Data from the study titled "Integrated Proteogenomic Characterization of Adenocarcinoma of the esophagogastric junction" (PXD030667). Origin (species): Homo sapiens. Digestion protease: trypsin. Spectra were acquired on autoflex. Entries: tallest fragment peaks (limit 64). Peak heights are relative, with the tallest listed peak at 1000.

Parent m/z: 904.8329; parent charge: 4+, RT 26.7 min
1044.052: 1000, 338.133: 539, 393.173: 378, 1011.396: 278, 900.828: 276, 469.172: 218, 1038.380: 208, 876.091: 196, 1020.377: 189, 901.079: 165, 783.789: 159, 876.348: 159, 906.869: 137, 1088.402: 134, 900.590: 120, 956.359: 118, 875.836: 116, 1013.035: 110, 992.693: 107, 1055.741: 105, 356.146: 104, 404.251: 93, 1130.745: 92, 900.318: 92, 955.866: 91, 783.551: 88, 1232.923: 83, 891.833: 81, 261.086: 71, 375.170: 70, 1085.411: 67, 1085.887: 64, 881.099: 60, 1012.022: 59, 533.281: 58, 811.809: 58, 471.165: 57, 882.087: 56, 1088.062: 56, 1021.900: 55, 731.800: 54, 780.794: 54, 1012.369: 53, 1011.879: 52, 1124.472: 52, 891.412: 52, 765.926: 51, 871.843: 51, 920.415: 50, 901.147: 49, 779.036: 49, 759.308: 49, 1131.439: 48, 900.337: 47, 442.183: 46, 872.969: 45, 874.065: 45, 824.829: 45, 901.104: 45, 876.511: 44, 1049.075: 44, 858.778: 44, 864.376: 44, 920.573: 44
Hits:
1. EPEMPGPREES(+79.97)EEEEDEDDEEEEEEEKEK | probable
Molecular formula: C140H211N34O74PS
Calculated mass: 3615.3251 Da
Precursor mass error: -6.2 ppm
Bonds covered: 9 of 28
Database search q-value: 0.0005
Protein's organism: Homo sapiens
Observed mass: 3615.302 Da
Assigned peaks: 338.13 b3-H2O; 356.15 b3; 404.25 y3; 469.17 b4-H2O; 824.83 y13-H2O++; 900.34 precursor-H2O++++; 900.59 precursor-NH3++++; 920.42 y7; 955.87 y15++; 992.69 y23+++; 1011.88 y16-NH3++; 1020.38 y16++; 1044.05 y25+++; 1130.75 y27+++; 1232.92 y19++